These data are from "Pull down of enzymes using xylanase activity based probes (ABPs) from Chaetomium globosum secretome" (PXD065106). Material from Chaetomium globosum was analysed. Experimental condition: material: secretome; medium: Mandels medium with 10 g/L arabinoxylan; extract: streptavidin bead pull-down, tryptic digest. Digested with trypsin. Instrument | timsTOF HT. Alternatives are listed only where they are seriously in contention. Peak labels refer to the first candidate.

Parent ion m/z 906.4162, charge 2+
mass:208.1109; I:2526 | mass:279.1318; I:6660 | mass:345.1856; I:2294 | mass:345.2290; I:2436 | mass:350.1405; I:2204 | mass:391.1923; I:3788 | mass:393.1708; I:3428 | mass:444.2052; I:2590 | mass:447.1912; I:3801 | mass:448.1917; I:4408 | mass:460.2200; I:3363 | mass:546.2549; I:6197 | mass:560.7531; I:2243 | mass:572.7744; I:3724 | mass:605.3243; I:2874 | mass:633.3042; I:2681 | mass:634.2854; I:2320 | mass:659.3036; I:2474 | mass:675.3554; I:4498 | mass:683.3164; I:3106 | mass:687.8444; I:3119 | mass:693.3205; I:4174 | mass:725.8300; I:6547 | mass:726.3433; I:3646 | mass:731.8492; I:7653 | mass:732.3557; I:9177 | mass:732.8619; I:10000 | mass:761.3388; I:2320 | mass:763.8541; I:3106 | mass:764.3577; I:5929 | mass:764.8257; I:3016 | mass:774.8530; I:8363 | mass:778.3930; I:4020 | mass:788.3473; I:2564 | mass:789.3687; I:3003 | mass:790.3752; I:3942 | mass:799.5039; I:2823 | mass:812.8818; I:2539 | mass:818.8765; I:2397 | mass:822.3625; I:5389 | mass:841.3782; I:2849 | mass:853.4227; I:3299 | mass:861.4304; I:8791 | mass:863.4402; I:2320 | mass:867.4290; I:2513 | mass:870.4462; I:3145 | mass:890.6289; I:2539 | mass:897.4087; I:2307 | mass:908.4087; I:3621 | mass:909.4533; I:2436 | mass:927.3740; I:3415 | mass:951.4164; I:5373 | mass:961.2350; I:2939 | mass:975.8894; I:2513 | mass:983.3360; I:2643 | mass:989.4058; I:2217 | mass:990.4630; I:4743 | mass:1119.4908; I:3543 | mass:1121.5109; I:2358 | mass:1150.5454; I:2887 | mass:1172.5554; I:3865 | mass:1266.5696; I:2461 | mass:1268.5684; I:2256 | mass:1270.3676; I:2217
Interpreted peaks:
345.2290	y3+
675.3554	y6+
861.4304	y8+
990.4630	y9+
1119.4908	y10+
1266.5696	y11+
683.3164	y12++
731.8492	y13++
789.3687	y14++
350.1405	b3+
447.1912	b4+
546.2549	b5+
693.3205	b6+
822.3625	b7+
951.4164	b8+
897.4087	prec-H2O++
659.3036	int PVFEEG
732.3557	y13++ isotope
732.8619	y13++ 2nd isotope
Proposed peptide: YADPVFEEGESGWGLR - 0.99
Modifications: none; Chemical formula: C82H114N20O27; Calculated mass: 1810.8162 Da; Share of listed intensity explained: 38%; Backbone bonds with an ion: 9 of 15; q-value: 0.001; Organism: Chaetomium globosum; Observed mass: 1810.818 Da; Residues the ladder does not order: Y1-A2, G9-E10, S11-W13, G14-R16